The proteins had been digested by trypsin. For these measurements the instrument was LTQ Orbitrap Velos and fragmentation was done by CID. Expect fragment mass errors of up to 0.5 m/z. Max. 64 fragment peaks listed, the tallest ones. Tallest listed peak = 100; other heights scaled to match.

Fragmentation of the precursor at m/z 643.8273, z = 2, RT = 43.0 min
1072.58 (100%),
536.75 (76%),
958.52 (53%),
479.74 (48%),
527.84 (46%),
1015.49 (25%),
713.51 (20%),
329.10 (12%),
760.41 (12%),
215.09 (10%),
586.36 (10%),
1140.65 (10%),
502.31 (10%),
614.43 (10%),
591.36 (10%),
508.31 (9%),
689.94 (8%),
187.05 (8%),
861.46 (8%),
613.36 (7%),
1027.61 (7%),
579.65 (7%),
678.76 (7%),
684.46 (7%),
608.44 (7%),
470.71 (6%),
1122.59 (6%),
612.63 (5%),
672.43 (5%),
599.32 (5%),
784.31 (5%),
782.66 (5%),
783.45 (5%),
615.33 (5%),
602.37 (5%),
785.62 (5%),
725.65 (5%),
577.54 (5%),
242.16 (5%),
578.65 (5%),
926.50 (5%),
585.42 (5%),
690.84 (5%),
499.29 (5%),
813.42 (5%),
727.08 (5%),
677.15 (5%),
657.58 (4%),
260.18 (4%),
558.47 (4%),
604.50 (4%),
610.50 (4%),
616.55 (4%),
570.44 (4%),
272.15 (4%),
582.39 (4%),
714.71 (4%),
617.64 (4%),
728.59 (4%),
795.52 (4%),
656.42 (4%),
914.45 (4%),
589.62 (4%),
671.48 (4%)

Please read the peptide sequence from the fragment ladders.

The precursor m/z of 643.8273 at charge 2+ translates to a neutral mass of 1285.640 Da.

Beginning at water plus a proton (19.018), read the y ions from the C-terminus:
y2 260.18: +241.16 = possibly K/Q + L/I (order not shown)
y4 502.31: +242.13 = possibly E + L/I, or K/Q + N (order not shown)
y6 760.41: +258.10 = possibly E + E
y7 861.46: +101.05 = T
y8 958.52: +97.06 = P
y9 1015.49: +56.97 = G
y10 1072.58: +57.09 = G
Remainder from the last y ion to MH+: 214.07 = possibly D + V, or L/I + T (order not shown)

In the b series, reading runs from the N-terminus and begins at a proton (1.007):
b2 215.09: +214.08 = possibly D + V, or L/I + T (order not shown)
b3 272.15: +57.06 = G
b4 329.10: +56.95 = G
b? 656.42: +327.32 = an unassigned stretch
b? 914.45: +258.03 = possibly E + E
b? 1140.65: +226.20 = possibly E + P, or L/I + L/I (order not shown)
The whole peptide (MH+ - H2O) lies 127.99 above the last b ion, matching K/Q

Joining the ladders at b 656.42 and y 760.41: 129.18 = E
Joining the ladders at b 656.42 and y 502.31: 128.92 = E
Joining the ladders at b 914.45 and y 502.31: 129.11 = E
Joining the ladders at b 914.45 and y 260.18: 113.02 = L/I
Joining the ladders at b 1140.65 and y 260.18: 113.18 = L/I

Reading, N- to C-terminus: [gap 214.08]GGPTEEELL(K/Q) (unresolved stretches are given as masses). Any L could be I.

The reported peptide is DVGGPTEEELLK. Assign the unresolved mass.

DV accounts for the 214.08 gap (calc. 214.095).
The whole peptide comes to 1285.640 Da, against 1285.640 measured.

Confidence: 99%
Labelled peaks:
* 1072.58 = y10
* 536.75 = y10++
* 958.52 = y8
* 479.74 = y8++
* 527.84 = y10-H2O++
* 1015.49 = y9
* 329.10 = b4
* 760.41 = y6
* 215.09 = b2
* 586.36 = y11++
* 1140.65 = b11
* 502.31 = y4
* 614.43 = y5-NH3
* 508.31 = y9++
* 187.05 = a2
* 861.46 = y7
* 613.36 = y5-H2O
* 1122.59 = b11-H2O
* 615.33 = y5-NH3 M+1
* 242.16 = y2-H2O
* 260.18 = y2
* 272.15 = b3
* 656.42 = b7
* 914.45 = b9